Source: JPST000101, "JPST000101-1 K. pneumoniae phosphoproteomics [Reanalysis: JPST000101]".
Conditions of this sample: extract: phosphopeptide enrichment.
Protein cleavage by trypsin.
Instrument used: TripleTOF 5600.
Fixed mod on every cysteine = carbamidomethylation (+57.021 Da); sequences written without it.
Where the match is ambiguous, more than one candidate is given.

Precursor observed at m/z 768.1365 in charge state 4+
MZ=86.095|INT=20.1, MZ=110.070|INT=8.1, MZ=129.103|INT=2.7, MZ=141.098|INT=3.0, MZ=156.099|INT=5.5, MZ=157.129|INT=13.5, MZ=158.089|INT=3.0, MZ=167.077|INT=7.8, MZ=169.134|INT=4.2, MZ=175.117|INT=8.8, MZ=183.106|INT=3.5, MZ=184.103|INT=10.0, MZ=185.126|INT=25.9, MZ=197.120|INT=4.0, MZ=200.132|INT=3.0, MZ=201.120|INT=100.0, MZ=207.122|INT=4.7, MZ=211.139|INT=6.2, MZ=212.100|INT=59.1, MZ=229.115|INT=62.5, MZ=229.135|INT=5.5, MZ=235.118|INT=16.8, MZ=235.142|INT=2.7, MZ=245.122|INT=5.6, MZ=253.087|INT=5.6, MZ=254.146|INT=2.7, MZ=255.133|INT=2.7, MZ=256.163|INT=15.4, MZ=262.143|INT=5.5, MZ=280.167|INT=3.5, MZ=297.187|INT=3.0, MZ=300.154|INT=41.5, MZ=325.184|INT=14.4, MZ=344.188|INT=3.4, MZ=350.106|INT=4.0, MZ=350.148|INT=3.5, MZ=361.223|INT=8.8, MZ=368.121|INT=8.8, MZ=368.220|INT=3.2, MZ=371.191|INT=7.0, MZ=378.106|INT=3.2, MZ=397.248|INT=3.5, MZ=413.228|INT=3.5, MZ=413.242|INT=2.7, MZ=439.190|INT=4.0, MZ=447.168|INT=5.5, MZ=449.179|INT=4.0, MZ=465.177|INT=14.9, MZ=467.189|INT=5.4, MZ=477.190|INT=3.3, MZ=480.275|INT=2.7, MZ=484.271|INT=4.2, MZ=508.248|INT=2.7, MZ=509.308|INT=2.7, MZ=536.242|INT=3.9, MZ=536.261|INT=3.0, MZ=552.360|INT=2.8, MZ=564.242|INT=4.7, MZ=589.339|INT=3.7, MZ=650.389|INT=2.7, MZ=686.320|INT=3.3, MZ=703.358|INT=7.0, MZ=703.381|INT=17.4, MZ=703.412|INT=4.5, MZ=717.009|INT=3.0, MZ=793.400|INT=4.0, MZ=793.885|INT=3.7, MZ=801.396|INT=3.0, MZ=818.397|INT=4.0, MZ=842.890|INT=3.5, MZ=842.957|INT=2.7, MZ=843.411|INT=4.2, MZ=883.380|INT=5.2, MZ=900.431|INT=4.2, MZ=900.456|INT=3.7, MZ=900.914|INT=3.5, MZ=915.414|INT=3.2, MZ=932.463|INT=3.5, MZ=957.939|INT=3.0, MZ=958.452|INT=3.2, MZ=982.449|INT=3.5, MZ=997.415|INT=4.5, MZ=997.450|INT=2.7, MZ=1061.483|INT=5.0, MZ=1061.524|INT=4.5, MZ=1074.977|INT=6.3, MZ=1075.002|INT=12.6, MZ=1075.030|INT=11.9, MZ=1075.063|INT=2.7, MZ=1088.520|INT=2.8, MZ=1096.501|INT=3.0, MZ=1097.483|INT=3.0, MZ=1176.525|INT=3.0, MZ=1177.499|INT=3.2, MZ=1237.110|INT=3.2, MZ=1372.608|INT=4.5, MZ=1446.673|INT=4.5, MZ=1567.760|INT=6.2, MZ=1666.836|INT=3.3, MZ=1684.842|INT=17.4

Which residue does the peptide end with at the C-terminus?
The residue is arginine (R).

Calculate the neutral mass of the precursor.
Multiplying (m/z − 1.00728) by 4 gives a neutral mass of 3068.517 Da.

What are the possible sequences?
DIALAIPNIPHDDVPVGRDENDNVEVSR
Match probability: 99%

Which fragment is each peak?
86.095 imm(L/I)
110.070 imm(H)
175.117 y1
201.120 a2
229.115 b2
235.118 PH internal
245.122 y2-NH3
300.154 b3
344.188 y3-NH3
350.148 PHD internal
361.223 y3
368.121 HDD internal
413.242 b4
465.177 PHDD internal
467.189 HDDV internal
484.271 b5
564.242 PHDDV internal
589.339 y5
686.320 y12-H2O++
703.381 y6
717.009 y19+++
818.397 y7
900.431 y16++
915.414 y8-NH3
957.939 y17++
1061.483 y9
1075.002 y19++
1176.525 y10
1237.110 y22++
1372.608 y12-NH3
1567.760 y14-H2O
1666.836 y15-H2O
1684.842 y15

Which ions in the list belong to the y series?
y1, y3, y5, y6, y7, y9, y10, y15, y16, y17, y19 and y22.

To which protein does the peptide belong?
Serine--tRNA ligase (serS, A6T6Z0), residues 98 to 125.

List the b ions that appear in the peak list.
b2, b3, b4 and b5.

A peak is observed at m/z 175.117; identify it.
The ion y1 accounts for m/z 175.117: the last residue (R), charge 1+.